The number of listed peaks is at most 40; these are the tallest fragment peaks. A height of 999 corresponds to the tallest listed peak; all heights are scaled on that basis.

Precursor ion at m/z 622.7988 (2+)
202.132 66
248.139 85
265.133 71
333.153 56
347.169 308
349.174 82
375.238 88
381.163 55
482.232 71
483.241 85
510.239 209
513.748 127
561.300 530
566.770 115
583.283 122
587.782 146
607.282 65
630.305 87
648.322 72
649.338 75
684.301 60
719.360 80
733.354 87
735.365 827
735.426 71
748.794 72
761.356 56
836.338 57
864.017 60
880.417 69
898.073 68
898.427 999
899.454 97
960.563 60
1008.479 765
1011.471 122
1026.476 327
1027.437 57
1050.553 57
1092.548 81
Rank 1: AFQYSSGELSR (99%)
PTMs: none
Molecular formula: C54H81N15O19
Calculated monoisotopic mass: 1243.5833 Da
Explained intensity: 66%
Bonds covered: 6 of 10
Source protein: Fructose-1,6-bisphosphatase class 1 (fbp, A5FMJ5)
Position in protein: 18-28
Neutral mass: 1243.583 Da
Identified fragments:
- 347.17: b3
- 375.24: y3
- 510.24: b4
- 513.75: y9++
- 561.30: y5
- 648.32: y6
- 684.30: b6
- 735.37: y7
- 880.42: y8-H2O
- 898.43: y8
- 1008.48: y9-H2O
- 1026.48: y9

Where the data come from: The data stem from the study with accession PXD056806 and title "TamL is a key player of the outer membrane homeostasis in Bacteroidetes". Taxonomy: Flavobacterium johnsoniae. The enzyme used for digestion was trypsin. The measurements were made on timsTOF Pro.